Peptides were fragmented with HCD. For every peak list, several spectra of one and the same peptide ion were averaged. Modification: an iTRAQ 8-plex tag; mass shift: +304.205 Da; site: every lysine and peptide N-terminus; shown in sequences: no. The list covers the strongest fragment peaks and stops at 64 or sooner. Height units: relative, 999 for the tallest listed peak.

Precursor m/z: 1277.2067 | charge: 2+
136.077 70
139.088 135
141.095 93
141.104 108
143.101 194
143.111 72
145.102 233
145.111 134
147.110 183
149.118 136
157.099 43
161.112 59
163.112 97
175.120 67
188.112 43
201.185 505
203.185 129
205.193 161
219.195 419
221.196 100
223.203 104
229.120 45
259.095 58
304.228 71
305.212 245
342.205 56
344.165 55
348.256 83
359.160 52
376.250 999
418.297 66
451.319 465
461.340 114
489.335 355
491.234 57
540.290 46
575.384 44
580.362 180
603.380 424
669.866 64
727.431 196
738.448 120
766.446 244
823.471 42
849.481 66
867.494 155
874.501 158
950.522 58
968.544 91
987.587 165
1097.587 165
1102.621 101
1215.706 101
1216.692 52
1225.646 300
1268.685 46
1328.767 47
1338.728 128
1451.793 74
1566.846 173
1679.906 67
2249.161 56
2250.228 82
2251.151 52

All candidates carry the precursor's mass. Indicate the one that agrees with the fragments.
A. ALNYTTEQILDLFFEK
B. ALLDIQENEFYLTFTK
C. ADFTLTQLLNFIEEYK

Choice A, ALNYTTEQILDLFFEK.

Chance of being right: 99%
What each peak is: imm(Y) (136.077), int(LD) (229.120), cleaved tag (305.212), int(ILD) (342.205), a1 (348.256), int(TEQ) (359.160), b1 (376.250), y1 (451.319), a2 (461.340), b2 (489.335), a3 (575.384), y2 (580.362), b3 (603.380), y3 (727.431), a4 (738.448), b4 (766.446), b5-H2O (849.481), b5 (867.494), y4 (874.501), b6-H2O (950.522), b6 (968.544), y5 (987.587), b7 (1097.587), y6 (1102.621), y7 (1215.706), y7 iso1 (1216.692), b8 (1225.646), prec-NH3++ (1268.685), y8 (1328.767), b9 (1338.728), b10 (1451.793), b11 (1566.846), b12 (1679.906)